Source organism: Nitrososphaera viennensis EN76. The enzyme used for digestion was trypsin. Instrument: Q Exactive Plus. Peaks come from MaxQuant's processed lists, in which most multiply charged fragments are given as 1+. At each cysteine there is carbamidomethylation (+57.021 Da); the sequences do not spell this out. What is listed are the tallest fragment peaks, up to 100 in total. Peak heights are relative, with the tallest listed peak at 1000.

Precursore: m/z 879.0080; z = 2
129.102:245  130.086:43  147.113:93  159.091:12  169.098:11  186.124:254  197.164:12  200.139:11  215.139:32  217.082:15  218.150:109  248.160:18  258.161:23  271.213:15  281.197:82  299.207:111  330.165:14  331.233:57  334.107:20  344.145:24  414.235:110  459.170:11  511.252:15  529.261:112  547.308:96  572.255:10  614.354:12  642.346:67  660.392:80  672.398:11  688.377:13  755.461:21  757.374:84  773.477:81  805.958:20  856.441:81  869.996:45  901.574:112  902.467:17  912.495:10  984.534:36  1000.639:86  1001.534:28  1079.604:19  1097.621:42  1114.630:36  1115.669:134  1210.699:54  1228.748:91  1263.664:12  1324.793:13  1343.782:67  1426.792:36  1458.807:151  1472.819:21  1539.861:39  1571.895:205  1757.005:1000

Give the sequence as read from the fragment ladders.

The precursor has m/z 879.0080 and charge 2+, which gives a neutral mass of 1756.001 Da.

y ions in order from the C-terminus, measured from water plus a proton (19.018):
y1 147.113: +128.095 = K
y2 218.150: +71.037 = A
y3 331.233: +113.083 = L/I
y5 547.308: +216.075 = a gap (could be D + T, or E + S, in either order)
y6 660.392: +113.084 = L/I
y7 773.477: +113.085 = L/I
y8 901.574: +128.097 = K
y9 1000.639: +99.065 = V
y10 1115.669: +115.030 = D
y11 1228.748: +113.079 = L/I
y12 1343.782: +115.034 = D
y13 1458.807: +115.025 = D
y14 1571.895: +113.088 = L/I
Subtracting the last y ion from MH+: 185.11 = a gap (could be G + K, in either order)

b series, reading in from the N-terminus, initial value a proton (1.007):
b2 186.124: +185.117 = a gap (could be G + K, in either order)
b3 299.207: +113.083 = L/I
b4 414.235: +115.028 = D
b5 529.261: +115.026 = D
b6 642.346: +113.085 = L/I
b7 757.374: +115.028 = D
b8 856.441: +99.067 = V
b9 984.534: +128.093 = K
b10 1097.621: +113.087 = L/I
b11 1210.699: +113.078 = L/I
b13 1426.792: +216.093 = a gap (could be D + T, or E + S, in either order)
b14 1539.861: +113.069 = L/I
Gap from the last b ion to MH+ - H2O: 199.14 = a gap (could be A + K, in either order)

Result: [gap 185.117]LDDLDVKLL[gap 216.093]LAK, incomplete where a mass is shown. L is written for L/I.

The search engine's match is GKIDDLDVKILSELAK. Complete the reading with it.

The gap of 185.117 is GK, calculated 185.116.
The gap of 216.093 is SE, calculated 216.075.
Whole peptide: calculated 1755.998 Da, measured 1756.001.

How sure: almost certain
Ions assigned:
- y1-H2O, 129.102
- y1-NH3, 130.086
- y1, 147.113
- b2-NH3, 169.098
- b2, 186.124
- y2-H2O, 200.139
- int(SE), 217.082
- y2, 218.150
- a3, 271.213
- b3-H2O, 281.197
- b3, 299.207
- int(LSE), 330.165
- y3, 331.233
- int(IDD), 344.145
- b4, 414.235
- int(DDLD), 459.170
- b5-H2O, 511.252
- b5, 529.261
- y5, 547.308
- a6, 614.354
- b6, 642.346
- y6, 660.392
- y12²⁺, 672.398
- y7-H2O, 755.461
- b7, 757.374
- y7, 773.477
- b15²⁺, 805.958
- b8, 856.441
- p-H2O²⁺, 869.996
- y8, 901.574
- b9, 984.534
- y9, 1000.639
- b10-H2O, 1079.604
- b10, 1097.621
- y10, 1115.669
- b11, 1210.699
- y11, 1228.748
- y12, 1343.782
- b13, 1426.792
- y13, 1458.807
- b14, 1539.861
- y14, 1571.895
- p, 1757.005